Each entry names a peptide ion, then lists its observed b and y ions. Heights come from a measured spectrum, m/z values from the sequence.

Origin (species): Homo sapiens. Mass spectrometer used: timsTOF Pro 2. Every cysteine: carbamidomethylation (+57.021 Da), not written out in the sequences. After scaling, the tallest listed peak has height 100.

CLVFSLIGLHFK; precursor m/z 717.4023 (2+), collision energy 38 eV
274.122 [74] [b_2]
294.181 [41] [y_2]
373.190 [100] [b_3]
431.240 [18] [y_3]
544.324 [45] [y_4]
601.346 [55] [y_5]
714.430 [68] [y_6]
720.375 [24] [b_6]
827.514 [20] [y_7]
914.546 [29] [y_8]
1003.565 [15] [b_9]
1061.614 [43] [y_9]
1160.683 [33] [y_10]
1273.767 [6] [y_11]
1287.692 [21] [b_11]

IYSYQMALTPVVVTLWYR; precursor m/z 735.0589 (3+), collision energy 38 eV
338.182 [29] [y_2]
524.262 [97] [y_3]
566.829 [81] [y_9²⁺]
637.346 [38] [y_4]
655.309 [40] [b_5]
738.393 [19] [y_5]
837.462 [100] [y_6]
936.530 [38] [y_7]
1035.599 [19] [y_8]
1132.651 [64] [y_9]
1346.783 [100] [y_11]

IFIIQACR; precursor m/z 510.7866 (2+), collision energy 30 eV
261.160 [9] [b_2]
374.244 [8] [b_3]
406.187 [26] [y_3]
534.245 [44] [y_4]
647.329 [100] [y_5]
760.413 [45] [y_6]
907.482 [18] [y_7]

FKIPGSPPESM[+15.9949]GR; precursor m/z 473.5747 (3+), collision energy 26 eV
276.171 [62] [b_2]
346.655 [81] [y_6²⁺]
389.255 [25] [b_3]
395.182 [66] [y_7²⁺]
466.208 [67] [y_4]
467.208 [10] [y_9²⁺]
595.250 [59] [y_5]
630.361 [60] [b_6]
692.303 [100] [y_6]
789.356 [24] [y_7]
876.388 [13] [y_8]

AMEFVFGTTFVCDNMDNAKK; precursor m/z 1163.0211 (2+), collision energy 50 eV
460.288 [63] [y_4]
578.264 [37] [b_5]
706.355 [100] [y_6]
782.354 [30] [b_7]
820.398 [86] [y_7]